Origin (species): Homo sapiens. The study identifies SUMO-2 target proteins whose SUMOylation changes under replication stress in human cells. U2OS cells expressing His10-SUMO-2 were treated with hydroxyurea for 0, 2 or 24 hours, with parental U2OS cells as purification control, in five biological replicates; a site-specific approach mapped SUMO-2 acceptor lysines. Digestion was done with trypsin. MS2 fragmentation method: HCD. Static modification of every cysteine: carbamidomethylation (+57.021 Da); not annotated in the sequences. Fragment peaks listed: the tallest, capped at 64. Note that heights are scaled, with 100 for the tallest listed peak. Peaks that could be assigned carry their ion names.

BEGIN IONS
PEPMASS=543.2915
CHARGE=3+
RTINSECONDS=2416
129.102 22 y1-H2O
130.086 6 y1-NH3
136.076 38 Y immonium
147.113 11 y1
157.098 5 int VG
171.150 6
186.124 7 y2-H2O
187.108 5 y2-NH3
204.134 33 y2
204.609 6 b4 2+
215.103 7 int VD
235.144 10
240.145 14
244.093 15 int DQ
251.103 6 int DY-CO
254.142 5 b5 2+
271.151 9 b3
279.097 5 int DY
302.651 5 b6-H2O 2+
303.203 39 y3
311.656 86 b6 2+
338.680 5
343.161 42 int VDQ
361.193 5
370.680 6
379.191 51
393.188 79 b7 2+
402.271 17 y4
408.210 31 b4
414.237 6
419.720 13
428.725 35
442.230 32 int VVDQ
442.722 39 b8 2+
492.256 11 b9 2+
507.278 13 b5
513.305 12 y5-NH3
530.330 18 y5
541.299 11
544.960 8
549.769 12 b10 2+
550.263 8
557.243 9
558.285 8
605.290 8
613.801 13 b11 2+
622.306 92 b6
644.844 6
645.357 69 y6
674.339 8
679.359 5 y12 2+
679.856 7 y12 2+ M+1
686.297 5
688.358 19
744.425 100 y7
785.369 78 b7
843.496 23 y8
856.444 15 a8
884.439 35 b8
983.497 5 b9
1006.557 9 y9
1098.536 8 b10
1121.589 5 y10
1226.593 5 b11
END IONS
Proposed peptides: {"GGRHVDYVVDQVVGK": "confident, 99%"}
Formula: C71H114N22O22; Monoisotopic mass: 1626.8478 Da; Share of listed intensity explained: 82%; Organism: Homo sapiens; Observed mass: 1626.853 Da; Order not shown by the fragments: G1-R3